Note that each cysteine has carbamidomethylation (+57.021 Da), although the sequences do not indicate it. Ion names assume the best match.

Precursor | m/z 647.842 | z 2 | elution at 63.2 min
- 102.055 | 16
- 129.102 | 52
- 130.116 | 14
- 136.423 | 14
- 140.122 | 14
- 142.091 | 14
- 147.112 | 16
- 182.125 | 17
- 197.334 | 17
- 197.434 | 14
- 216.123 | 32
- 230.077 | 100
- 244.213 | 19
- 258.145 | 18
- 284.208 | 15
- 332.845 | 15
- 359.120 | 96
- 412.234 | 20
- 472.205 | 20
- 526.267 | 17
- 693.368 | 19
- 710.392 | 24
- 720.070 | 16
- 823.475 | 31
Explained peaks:
m/z 147.112: y1 +K
m/z 412.234: y3 +HQ
m/z 526.267: y4 +N
m/z 710.392: y6 +AI
m/z 823.475: y7 +L
m/z 230.077: b2 +ND
m/z 359.120: b3 +E
m/z 472.205: b4 +I
m/z 129.102: y1-H2O
m/z 258.145: y2-NH3
m/z 693.368: y6-NH3
m/z 102.055: imm. E
Candidate sequences:
#1 NDEILAINHQK	0.99
Mods: none; Calculated monoisotopic mass: 1293.6677 Da; Bonds covered: 7 of 10; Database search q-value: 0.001; Neutral mass: 1293.669 Da

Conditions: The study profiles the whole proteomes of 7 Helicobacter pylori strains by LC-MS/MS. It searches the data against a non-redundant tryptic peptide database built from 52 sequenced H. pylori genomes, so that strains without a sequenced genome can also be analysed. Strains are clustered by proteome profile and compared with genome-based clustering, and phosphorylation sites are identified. Sample details: organism: Helicobacter pylori. The proteins were cleaved with trypsin.